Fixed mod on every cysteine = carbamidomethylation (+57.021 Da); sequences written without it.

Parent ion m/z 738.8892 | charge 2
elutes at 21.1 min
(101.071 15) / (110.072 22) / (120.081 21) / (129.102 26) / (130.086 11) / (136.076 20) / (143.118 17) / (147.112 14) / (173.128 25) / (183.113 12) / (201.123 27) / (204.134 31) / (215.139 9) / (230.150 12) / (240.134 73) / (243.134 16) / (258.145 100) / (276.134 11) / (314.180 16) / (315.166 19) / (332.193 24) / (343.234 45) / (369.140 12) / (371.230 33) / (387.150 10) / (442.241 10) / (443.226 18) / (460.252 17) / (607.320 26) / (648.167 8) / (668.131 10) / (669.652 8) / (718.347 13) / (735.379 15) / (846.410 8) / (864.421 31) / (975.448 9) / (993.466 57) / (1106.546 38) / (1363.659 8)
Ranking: {"ISGLLEEQFQQGK": "99%"}
PTMs: none; Calculated mass: 1475.7620 Da; Precursor error: +1.2 ppm; Intensity explained: 89%; Cleavages seen: 11 of 12; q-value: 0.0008; From protein: 40S ribosomal protein S8 (PAL_GLEAN10003135, L5KPL3); Protein positions: 158-170; Species: Pteropus alecto; Order taken from the database: I1-S2
Assigned peaks:
b3+: 258.145
b3-H2O+: 240.134
y8+: 993.466
a4+: 343.234
y9+: 1106.546
b4+: 371.230
y2+: 204.134
y7+: 864.421
b2+: 201.123
y1-H2O+: 129.102
y5+: 607.320
a2+: 173.128
y3+: 332.193
imm(F): 120.081
y3-NH3+: 315.166
y4-NH3+: 443.226
y4+: 460.252
int. LE: 243.134
y3-H2O+: 314.180
y6+: 735.379
imm(Q): 101.071
y1+: 147.112
y6-NH3+: 718.347
b2-H2O+: 183.113
int. EEQ-H2O: 369.140
a3+: 230.150
int. QF: 276.134
y1-NH3+: 130.086
int. EEQ: 387.150
y4-H2O+: 442.241
y8-H2O+: 975.448
int. LE-CO: 215.139
y7-H2O+: 846.410

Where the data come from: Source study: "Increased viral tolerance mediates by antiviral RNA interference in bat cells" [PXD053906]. Taxon: Pteropus alecto. Sample details: strain: PaKi (bat kidney cell line); material: cell lysate immunoprecipitate; treatment: Sindbis virus (SINV-GFP) infection; dose: MOI 0.5; time: 24 h post infection; extract: J2 anti-dsRNA antibody pull-down. Peptides were produced with trypsin as the protease. Recorded with HCD fragmentation (instrument: Q Exactive HF).